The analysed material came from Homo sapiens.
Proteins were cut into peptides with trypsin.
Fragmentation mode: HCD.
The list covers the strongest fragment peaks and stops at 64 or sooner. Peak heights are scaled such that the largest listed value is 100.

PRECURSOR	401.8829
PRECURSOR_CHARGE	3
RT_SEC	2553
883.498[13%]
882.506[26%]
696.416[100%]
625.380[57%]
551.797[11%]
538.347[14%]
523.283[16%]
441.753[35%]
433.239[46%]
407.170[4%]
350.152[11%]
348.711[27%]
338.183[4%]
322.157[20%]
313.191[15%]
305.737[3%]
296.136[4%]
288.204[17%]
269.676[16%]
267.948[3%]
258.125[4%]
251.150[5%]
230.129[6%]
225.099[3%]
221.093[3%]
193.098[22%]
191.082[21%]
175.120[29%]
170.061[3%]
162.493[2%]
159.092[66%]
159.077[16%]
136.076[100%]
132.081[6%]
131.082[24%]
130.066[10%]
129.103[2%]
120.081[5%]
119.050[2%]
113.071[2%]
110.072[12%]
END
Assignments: 110.072 -> imm. H, 131.082 -> a2, 136.076 -> imm. Y, 159.077 -> b2, 159.092 -> imm. W, 175.120 -> y1, 193.098 -> internal-GY-CO, 221.093 -> internal-GY, 225.099 -> internal-SH, 230.129 -> internal-WA-CO, 251.150 -> internal-HL, 258.125 -> internal-WA, 269.676 -> y4++, 288.204 -> y2, 296.136 -> internal-ASH, 313.191 -> y5++, 322.157 -> internal-YW-CO, 338.183 -> internal-SHL, 348.711 -> y6++, 350.152 -> internal-YW, 407.170 -> internal-GYW, 433.239 -> y7-NH3++, 441.753 -> y7++, 523.283 -> y8++, 538.347 -> y4, 551.797 -> y9++, 625.380 -> y5, 696.416 -> y6, 882.506 -> y7
Interpretation: TGYWASHLLR [confident]
PTMs: none | Intensity explained: 91% | Bonds covered: 8 of 9 | From protein: UDP-glucose:glycoprotein glucosyltransferase 2 (UGGT2, Q9NYU1) | Neutral mass: 1202.627 Da